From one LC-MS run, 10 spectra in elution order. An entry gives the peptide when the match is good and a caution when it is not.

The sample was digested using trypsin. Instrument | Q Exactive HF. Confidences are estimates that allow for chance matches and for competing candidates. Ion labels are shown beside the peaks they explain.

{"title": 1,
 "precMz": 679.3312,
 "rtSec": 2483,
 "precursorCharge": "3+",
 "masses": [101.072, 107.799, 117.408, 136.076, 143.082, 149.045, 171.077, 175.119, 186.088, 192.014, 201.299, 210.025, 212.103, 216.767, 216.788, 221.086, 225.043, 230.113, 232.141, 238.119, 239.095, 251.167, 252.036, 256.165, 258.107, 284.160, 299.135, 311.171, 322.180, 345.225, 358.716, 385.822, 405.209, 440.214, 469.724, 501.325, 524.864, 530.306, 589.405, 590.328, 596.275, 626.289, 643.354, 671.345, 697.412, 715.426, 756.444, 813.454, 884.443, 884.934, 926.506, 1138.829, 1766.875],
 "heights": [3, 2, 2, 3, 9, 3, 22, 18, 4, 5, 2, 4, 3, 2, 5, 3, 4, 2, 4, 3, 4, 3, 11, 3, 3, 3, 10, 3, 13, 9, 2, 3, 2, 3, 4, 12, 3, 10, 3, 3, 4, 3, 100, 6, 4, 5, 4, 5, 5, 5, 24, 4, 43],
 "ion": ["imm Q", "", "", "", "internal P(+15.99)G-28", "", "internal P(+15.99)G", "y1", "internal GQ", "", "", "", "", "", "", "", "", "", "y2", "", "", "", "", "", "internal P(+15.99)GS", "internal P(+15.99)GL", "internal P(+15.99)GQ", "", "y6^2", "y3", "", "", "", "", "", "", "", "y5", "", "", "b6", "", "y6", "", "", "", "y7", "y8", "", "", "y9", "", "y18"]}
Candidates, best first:
1) DGPP(+15.99)GRP(+15.99)GSP(+15.99)GSP(+15.99)GLP(+15.99)GQIGR - 65%
2) none of these - 35%

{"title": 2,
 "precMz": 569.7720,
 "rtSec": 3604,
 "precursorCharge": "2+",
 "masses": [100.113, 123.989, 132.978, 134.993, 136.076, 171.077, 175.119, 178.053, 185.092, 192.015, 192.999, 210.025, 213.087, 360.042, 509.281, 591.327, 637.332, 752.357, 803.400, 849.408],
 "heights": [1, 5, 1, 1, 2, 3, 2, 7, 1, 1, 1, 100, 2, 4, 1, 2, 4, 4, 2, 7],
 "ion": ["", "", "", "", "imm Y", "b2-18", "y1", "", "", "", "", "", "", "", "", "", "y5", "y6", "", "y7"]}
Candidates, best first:
1) STTPDIT(+27.99)GYR - 35%
2) none of these - 65%

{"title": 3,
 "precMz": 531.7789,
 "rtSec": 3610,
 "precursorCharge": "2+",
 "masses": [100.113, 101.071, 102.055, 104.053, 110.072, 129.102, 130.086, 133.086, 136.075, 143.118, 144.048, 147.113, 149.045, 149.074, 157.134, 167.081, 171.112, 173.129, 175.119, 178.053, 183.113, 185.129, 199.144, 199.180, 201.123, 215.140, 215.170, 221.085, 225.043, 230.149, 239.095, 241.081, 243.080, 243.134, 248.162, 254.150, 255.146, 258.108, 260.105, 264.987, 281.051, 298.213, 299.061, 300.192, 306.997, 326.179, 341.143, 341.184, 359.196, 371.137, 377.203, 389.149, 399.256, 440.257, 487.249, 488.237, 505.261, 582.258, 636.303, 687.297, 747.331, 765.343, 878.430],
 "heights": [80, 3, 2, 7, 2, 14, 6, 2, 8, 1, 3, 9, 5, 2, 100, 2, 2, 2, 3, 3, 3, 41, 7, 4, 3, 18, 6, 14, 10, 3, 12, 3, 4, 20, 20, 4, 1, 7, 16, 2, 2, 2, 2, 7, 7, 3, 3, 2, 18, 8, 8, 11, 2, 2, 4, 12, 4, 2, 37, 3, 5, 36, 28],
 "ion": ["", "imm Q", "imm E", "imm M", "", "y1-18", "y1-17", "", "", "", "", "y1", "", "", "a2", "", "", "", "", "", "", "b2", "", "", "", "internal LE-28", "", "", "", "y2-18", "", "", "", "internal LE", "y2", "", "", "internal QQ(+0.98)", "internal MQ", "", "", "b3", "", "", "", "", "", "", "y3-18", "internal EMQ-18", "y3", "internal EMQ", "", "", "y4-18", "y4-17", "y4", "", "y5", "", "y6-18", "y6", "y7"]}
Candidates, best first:
1) ALLEMQQ(+0.98)TK - 98%
Theoretical neutral mass: 1061.5427 Da
Intensity explained: 66%
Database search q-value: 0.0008

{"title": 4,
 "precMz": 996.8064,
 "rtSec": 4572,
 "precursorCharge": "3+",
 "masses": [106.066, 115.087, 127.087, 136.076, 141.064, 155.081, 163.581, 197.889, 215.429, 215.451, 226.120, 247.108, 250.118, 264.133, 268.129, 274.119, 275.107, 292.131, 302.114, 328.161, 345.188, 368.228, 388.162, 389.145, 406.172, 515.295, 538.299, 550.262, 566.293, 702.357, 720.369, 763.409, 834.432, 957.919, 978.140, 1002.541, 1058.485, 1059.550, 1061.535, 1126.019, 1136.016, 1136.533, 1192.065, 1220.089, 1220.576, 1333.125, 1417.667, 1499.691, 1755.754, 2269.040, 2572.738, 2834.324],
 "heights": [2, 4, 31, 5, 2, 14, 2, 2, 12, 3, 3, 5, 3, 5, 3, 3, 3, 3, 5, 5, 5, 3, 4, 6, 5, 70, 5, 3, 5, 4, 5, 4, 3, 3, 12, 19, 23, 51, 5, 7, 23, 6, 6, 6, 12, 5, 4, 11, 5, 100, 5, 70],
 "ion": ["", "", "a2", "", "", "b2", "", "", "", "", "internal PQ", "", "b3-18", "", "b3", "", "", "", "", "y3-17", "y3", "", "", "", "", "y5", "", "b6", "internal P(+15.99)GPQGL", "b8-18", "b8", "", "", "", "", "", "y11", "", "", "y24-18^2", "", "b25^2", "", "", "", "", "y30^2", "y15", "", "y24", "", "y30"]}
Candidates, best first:
1) GPP(+15.99)GPQGLP(+15.99)GLAGTAGEP(+15.99)GRDGNP(+15.99)GSDGLP(+15.99)GR - 40%
2) none of these - 60%

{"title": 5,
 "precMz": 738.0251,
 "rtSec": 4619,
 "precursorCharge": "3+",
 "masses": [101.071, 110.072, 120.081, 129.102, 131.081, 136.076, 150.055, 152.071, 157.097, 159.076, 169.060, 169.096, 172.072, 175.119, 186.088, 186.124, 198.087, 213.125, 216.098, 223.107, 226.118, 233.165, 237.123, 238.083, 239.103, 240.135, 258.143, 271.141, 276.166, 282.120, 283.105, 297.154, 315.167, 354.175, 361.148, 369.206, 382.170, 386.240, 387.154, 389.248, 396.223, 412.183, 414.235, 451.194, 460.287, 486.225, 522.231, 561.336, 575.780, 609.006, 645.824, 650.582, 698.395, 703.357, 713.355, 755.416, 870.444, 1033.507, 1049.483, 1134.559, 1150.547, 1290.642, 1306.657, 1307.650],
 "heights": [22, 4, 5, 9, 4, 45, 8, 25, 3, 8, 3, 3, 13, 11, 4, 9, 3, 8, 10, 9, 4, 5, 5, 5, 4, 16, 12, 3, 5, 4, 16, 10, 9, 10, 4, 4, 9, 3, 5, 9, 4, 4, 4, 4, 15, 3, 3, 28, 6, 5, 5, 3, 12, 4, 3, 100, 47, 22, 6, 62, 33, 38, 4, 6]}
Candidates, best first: unknown

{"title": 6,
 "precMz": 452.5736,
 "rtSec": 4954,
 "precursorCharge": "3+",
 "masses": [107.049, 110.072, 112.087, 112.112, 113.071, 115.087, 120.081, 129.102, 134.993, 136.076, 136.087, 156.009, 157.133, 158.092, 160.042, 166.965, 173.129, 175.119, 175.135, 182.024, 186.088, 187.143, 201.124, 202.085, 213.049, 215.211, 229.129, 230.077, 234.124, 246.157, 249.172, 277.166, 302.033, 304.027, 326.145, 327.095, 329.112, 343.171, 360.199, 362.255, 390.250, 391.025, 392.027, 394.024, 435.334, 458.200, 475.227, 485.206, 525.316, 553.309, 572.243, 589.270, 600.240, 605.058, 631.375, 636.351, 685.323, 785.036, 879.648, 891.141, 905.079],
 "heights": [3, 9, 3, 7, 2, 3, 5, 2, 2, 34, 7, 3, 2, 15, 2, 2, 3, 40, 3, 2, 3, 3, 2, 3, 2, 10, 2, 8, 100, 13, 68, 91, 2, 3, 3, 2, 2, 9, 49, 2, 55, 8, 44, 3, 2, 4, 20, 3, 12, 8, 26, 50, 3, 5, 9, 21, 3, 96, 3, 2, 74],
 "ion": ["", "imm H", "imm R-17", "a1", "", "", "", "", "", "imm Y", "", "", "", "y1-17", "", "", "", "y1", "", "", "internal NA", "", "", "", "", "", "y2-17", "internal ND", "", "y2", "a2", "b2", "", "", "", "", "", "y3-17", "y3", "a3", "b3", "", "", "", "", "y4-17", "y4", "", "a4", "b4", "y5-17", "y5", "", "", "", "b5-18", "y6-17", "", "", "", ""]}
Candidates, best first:
1) (+26.02)-IHLYTLNDNAR - 90%
Theoretical neutral mass: 1354.6993 Da
Intensity explained: 57%
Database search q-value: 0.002

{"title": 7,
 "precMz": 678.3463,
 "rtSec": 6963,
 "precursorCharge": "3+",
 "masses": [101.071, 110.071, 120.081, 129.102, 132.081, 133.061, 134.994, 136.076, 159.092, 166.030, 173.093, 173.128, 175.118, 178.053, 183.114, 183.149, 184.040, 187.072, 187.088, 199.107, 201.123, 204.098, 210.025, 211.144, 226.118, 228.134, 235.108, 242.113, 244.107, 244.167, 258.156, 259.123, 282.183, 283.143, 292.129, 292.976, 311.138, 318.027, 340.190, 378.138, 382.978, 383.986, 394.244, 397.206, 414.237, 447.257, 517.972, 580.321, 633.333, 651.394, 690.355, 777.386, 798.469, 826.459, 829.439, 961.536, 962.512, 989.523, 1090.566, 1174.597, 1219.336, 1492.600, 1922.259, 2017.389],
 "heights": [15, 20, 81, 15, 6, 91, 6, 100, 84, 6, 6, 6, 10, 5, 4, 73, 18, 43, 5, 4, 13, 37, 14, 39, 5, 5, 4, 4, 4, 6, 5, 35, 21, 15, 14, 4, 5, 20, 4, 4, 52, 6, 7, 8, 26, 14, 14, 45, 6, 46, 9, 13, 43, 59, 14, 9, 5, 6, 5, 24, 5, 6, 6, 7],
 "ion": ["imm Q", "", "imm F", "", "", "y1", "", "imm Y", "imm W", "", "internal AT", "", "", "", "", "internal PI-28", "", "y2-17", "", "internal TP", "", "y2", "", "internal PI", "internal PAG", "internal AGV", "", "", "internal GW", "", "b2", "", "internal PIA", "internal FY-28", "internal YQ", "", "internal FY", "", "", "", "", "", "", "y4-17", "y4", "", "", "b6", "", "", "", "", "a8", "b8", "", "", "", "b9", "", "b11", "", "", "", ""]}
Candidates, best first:
1) RTPPAGVFYQGWSATPIAN - 90%
Theoretical neutral mass: 2032.0167 Da
Intensity explained: 67%
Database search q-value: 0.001

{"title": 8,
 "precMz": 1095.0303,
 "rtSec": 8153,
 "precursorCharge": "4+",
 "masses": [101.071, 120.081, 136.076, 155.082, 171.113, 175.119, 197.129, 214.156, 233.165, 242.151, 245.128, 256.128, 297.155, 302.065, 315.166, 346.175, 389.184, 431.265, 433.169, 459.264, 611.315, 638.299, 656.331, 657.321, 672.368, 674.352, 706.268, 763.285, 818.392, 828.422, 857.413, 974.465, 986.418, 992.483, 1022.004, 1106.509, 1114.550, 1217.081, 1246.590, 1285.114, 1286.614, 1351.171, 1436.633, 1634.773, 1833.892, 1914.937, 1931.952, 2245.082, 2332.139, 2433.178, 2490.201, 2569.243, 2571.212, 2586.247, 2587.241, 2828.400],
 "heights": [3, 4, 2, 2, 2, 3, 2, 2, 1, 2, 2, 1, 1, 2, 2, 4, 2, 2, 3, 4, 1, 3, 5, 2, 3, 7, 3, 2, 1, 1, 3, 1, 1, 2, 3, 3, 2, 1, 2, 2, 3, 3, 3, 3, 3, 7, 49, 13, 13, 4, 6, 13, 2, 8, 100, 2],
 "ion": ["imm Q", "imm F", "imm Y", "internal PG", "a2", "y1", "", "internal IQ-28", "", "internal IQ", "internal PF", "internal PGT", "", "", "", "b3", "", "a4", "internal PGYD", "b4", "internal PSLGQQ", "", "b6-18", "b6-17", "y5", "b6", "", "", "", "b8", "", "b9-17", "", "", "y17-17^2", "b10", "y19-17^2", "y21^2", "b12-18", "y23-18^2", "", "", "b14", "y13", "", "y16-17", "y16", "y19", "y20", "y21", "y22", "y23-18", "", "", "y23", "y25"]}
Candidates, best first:
1) TPFITNPGYDTGN(+0.98)GIQLPGTSGQQPSLGQQMIFEEHGFRR - 90%
Theoretical neutral mass: 4376.0920 Da
Intensity explained: 87%

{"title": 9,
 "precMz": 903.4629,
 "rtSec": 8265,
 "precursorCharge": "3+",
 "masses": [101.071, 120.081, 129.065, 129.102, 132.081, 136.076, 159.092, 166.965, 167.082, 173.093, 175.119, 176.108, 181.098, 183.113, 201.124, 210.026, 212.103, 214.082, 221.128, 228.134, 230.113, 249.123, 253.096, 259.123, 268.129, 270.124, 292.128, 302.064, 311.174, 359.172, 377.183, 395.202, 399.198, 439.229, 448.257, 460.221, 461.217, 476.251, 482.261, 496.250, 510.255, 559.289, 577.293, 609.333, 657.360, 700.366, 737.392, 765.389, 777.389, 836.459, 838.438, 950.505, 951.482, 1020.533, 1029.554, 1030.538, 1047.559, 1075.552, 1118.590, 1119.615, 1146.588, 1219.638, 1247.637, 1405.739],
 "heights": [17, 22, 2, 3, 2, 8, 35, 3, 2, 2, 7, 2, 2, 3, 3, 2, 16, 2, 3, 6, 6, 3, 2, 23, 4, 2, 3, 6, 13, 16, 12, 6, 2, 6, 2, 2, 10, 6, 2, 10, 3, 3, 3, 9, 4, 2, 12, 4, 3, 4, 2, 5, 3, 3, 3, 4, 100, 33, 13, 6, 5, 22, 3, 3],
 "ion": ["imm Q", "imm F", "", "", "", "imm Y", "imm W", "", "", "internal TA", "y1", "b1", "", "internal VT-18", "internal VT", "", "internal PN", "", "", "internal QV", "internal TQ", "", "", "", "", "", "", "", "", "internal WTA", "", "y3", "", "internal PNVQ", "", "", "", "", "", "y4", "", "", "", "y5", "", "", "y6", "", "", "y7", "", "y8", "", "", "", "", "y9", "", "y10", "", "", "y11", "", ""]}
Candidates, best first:
1) (+28.03)-FTQVTPTSLTAQWTAPNVQLTGYR - 90%
Theoretical neutral mass: 2707.3970 Da
Intensity explained: 62%
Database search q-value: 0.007

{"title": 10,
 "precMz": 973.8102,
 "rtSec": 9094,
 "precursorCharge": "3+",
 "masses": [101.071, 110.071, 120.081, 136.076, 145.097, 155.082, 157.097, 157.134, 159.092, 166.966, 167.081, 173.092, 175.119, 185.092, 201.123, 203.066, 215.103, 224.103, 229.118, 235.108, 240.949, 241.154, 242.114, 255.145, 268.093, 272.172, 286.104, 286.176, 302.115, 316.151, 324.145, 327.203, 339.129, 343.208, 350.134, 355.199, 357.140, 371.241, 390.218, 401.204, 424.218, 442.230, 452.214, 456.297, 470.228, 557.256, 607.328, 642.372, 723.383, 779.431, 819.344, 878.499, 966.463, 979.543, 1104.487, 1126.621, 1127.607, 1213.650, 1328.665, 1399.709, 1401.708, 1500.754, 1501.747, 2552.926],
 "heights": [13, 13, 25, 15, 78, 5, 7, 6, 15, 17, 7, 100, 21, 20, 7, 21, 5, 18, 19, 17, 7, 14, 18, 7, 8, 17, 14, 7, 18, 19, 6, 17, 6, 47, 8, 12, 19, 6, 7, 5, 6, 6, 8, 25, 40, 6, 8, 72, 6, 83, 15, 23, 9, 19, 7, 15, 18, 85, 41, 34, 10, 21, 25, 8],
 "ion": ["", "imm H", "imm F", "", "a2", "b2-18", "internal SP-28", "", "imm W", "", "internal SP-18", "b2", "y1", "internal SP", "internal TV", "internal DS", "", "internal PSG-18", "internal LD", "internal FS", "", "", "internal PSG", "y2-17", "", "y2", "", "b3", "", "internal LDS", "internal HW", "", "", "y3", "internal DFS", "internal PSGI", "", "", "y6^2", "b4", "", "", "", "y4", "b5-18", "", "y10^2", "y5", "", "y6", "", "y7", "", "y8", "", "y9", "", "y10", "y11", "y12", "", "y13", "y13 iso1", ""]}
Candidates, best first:
1) TALDSPSGIDFSDITAN(+0.98)SFTVHWIAPR - 99%
Theoretical neutral mass: 2918.4087 Da
Intensity explained: 79%
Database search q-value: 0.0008